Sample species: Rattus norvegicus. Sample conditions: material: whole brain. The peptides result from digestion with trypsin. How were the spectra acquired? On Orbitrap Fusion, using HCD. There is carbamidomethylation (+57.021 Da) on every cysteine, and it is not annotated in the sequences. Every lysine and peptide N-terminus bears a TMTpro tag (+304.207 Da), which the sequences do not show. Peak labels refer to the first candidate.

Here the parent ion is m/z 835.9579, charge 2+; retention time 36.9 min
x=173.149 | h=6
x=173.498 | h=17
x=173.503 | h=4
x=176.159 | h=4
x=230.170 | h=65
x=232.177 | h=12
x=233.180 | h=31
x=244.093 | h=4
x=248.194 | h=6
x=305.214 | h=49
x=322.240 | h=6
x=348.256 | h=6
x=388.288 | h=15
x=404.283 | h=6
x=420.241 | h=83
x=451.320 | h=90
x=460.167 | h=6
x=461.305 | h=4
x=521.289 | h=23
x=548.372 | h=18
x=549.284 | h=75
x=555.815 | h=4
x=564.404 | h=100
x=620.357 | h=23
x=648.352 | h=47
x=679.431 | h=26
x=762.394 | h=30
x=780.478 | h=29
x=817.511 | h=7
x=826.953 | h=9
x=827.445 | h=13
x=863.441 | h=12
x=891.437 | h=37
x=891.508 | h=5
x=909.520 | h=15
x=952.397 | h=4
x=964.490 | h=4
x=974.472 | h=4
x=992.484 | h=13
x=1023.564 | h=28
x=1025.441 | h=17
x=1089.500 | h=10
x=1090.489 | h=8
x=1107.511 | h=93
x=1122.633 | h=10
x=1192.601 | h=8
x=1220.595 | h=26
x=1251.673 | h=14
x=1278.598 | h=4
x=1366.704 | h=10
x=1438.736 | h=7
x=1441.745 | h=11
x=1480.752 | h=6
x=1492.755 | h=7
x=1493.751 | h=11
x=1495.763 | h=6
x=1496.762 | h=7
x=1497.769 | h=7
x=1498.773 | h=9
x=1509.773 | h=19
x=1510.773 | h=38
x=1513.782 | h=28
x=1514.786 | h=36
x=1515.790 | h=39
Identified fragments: 451.320: y1; 564.404: y2; 679.431: y3; 780.478: y4; 909.520: y5; 1023.564: y6; 1122.633: y7; 1251.673: y8; 420.241: b1; 549.284: b2; 648.352: b3; 762.394: b4; 891.437: b5; 992.484: b6; 1107.511: b7; 1220.595: b8; 891.508: y5-H2O; 974.472: b6-H2O; 1089.500: b7-H2O; 1090.489: b7-NH3; 521.289: a2; 620.357: a3; 863.441: a5; 964.490: a6; 1192.601: a8; 826.953: prec-H2O(2+); 827.445: prec-NH3(2+); 244.093: int(NE); 460.167: int(NETD); 305.214: cleaved tag
Best candidate: DEVNETDLK
Match confidence: confident
Other possibilities: none close
Mods: only the fixed ones
Molecular formula: C59[13C]14H121N13[15N]4O26
Monoisotopic mass: 1669.9020 Da
Backbone bonds with an ion: 8 of 8
Protein match: Amino acid transporter heavy chain SLC3A2 (Slc3a2, Q794F9)
Location: 163-171